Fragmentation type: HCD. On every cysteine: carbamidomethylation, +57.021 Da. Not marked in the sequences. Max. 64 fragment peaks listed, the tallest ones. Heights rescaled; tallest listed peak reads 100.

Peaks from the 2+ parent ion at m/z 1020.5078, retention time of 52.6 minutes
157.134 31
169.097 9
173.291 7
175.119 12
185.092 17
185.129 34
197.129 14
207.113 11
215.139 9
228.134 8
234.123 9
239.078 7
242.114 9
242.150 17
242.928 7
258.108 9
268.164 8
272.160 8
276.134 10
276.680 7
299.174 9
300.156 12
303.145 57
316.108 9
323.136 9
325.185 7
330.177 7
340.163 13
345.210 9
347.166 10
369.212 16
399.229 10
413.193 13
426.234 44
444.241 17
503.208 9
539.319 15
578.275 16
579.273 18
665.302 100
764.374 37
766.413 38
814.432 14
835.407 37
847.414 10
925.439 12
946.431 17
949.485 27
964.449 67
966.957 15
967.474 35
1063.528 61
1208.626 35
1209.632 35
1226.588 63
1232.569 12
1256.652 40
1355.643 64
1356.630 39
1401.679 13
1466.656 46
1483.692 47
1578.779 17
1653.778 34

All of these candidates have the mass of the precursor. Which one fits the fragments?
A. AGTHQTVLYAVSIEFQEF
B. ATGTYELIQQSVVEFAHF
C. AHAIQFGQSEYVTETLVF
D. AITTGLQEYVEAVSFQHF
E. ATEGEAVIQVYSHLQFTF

(D)
The b and y ions that match come to 1 for A, 2 for B, 1 for C, 14 for D and 0 for E.

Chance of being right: 0.99
Fragment annotation:
157.134	a2+
185.129	b2+
197.129	internal-IT-H2O
215.139	internal-IT
242.150	internal-LQ
258.108	internal-QE
268.164	b3-H2O+
272.160	internal-TGL
276.134	internal-FQ
299.174	internal-GLQ
300.156	internal-VEA
303.145	y2+
369.212	b4-H2O+
413.193	y3-H2O+
426.234	b5-H2O+
444.241	b5+
539.319	b6-H2O+
578.275	y4+
665.302	y5+
764.374	y6+
814.432	b8+
835.407	y7+
946.431	y8-H2O+
964.449	y8+
1063.528	y9+
1226.588	y10+
1355.643	y11+
1466.656	y12-NH3+
1483.692	y12+
1578.779	y13-H2O+
1653.778	y14+